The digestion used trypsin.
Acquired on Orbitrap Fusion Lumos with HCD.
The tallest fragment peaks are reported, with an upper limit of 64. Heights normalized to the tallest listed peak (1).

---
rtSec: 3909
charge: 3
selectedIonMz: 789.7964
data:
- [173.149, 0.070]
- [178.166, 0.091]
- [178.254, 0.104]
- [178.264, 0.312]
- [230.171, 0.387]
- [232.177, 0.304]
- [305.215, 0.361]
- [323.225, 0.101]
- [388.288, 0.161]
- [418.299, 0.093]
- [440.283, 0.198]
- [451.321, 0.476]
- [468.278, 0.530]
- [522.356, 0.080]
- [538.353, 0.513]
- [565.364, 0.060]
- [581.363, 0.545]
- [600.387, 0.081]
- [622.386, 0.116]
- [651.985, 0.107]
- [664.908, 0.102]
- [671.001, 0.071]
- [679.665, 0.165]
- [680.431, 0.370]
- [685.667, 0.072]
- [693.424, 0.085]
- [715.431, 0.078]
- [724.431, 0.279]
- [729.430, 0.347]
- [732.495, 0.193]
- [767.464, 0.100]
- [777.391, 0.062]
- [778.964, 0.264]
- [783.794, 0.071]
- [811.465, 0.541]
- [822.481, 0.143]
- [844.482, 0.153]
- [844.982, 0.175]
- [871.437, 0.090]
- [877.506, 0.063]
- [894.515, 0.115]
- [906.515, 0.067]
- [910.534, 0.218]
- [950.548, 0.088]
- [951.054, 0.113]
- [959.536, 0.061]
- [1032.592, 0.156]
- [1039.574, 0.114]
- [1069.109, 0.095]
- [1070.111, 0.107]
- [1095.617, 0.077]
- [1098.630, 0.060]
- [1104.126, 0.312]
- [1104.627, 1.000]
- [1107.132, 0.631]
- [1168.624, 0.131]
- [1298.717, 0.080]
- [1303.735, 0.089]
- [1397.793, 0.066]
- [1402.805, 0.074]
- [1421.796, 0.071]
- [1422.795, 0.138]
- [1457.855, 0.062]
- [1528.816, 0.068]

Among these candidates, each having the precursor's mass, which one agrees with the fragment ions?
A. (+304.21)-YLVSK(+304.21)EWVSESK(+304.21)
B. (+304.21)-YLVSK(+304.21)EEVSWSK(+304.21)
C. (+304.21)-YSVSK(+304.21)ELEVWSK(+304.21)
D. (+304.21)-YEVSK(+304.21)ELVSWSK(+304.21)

B
Counting the matched b and y ions gives 12 for A, 18 for B, 6 for C and 11 for D.

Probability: 99%
Marked peaks: 305.215 whole tag, 440.283 a1, 451.321 y1, 468.278 b1, 538.353 y2, 581.363 b2, 600.387 b5++, 664.908 b6++, 680.431 b3, 724.431 y3, 729.430 b7++, 732.495 internal LVSK(+304.21), 767.464 b4, 778.964 b8++, 783.794 p-H2O+++, 811.465 y4, 822.481 b9++, 844.482 y9++, 844.982 y9++ M+1, 906.515 b10-H2O++, 910.534 y5, 1039.574 y6, 1168.624 y7, 1457.855 b7